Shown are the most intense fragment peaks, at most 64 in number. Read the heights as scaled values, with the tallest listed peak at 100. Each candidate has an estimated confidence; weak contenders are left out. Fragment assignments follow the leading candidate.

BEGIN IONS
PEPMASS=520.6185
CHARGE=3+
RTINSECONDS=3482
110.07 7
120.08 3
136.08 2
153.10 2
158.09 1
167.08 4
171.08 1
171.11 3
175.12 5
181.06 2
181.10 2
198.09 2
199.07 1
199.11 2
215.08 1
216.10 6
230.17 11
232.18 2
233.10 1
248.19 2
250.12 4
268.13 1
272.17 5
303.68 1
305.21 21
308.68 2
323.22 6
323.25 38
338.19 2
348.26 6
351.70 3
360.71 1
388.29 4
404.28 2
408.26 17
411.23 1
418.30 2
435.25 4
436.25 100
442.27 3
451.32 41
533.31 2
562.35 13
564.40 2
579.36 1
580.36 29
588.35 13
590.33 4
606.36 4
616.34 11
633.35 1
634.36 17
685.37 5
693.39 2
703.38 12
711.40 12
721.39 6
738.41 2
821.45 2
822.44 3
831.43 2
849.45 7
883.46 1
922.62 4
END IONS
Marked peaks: 451.32 [y1]; 580.36 [y2]; 711.40 [y3]; 436.25 [b1]; 533.31 [b2]; 634.36 [b3]; 721.39 [b4]; 849.45 [b5]; 562.35 [y2-H2O]; 693.39 [y3-H2O]; 821.45 [y4-H2O]; 822.44 [y4-NH3]; 411.23 [y4-H2O++]; 616.34 [b3-H2O]; 703.38 [b4-H2O]; 831.43 [b5-H2O]; 408.26 [a1]; 606.36 [a3]; 171.11 [PT-CO internal]; 181.10 [PT-H2O internal]; 198.09 [SQ-H2O internal]; 199.11 [PT internal]; 216.10 [SQ internal]; 305.21 [intact tag]
What it could be: {"(+304.21)-MPTSQMEK(+304.21)": 0.99}
PTMs: a TMTpro tag on the N-terminus and a TMTpro tag on K8; Mass error: -0.5 ppm; Share of listed intensity explained: 66%; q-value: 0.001; Source protein: Growth factor receptor-bound protein 10 (Grb10, Q60760); Position in protein: 184-191; Organism: Mus musculus; Observed mass: 1558.834 Da; Stretches of unproven order: none

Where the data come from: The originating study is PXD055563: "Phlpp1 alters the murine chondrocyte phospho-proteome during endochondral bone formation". Source organism: Mus musculus. Recorded for this sample: material: chondrocytes; extract: total protein (unenriched); fraction: 08. Proteolytic enzyme: trypsin. Instrument: Orbitrap Fusion Lumos.